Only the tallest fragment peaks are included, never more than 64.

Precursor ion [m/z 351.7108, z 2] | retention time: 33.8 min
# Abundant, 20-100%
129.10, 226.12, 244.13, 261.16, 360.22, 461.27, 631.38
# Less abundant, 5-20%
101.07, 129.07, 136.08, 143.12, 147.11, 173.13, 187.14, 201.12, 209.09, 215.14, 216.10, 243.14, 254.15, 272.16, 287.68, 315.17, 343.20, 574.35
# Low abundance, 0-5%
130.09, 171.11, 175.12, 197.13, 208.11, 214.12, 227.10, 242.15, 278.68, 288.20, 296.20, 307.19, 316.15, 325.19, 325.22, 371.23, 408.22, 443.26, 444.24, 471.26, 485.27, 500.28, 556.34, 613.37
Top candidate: AGITVNK - 99%
Formula: C30H55N9O10; Monoisotopic mass: 701.4072 Da; Precursor error: -0.2 ppm; Bond coverage: 6 of 6; Order not shown by the fragments: none
Labelled peaks: y1 at 147.11 | y2 at 261.16 | y3 at 360.22 | y4 at 461.27 | y5 at 574.35 | y5^2+ at 287.68 | y6 at 631.38 | b2 at 129.07 | b3 at 242.15 | b4 at 343.20 | y1-18 at 129.10 | y1-17 at 130.09 | y2-18 at 243.14 | y2-17 at 244.13 | y4-18 at 443.26 | y4-17 at 444.24 | y5-18 at 556.34 | y5-18^2+ at 278.68 | y6-18 at 613.37 | y6-18^2+ at 307.19 | b4-18 at 325.19 | a2 at 101.07 | GI-28 internal at 143.12 | GI internal at 171.11 | TV-28 internal at 173.13 | IT-28 internal at 187.14 | IT-18 internal at 197.13 | TV internal at 201.12 | VN internal at 214.12 | IT internal at 215.14 | GIT-18 internal at 254.15 | GIT internal at 272.16 | TVN internal at 315.17 | GITV internal at 371.23

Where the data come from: The biological material was derived from Nautilia sp. PV-1. The sample: strain: PV-1; material: cells; genome: NZ_CP026530. Proteins were subjected to digestion with trypsin. The measurements were made on Q Exactive HF.